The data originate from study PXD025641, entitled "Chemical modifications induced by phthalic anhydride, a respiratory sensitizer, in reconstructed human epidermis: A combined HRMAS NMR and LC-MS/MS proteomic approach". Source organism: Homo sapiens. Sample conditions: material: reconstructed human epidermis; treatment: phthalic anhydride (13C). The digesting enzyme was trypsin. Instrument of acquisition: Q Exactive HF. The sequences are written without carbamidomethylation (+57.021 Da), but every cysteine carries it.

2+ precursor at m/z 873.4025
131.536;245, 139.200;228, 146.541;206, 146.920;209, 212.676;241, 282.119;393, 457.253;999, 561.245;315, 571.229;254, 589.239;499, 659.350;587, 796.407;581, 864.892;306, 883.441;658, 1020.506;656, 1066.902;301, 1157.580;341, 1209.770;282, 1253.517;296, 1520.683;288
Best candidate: SGHSGYHHSHTTPQGR, fairly high
Modified residues: none
Calculated monoisotopic mass: 1744.7778 Da
Mass error: +7.2 ppm
Share of listed intensity explained: 67%
Bond coverage: 7 of 15
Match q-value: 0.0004
Source protein: Filaggrin (FLG, P20930)
Location: 1512-1527
Taxon: Homo sapiens
Neutral mass: 1744.790 Da
Order not fixed by the main ion series: S1-H3, S4-Y6, P13-R16
Peaks accounted for: 282.119 b3, 457.253 y4, 561.245 a6, 571.229 b6-H2O, 589.239 b6, 659.350 y6, 796.407 y7, 864.892 precursor-NH3(2+), 883.441 y8, 1020.506 y9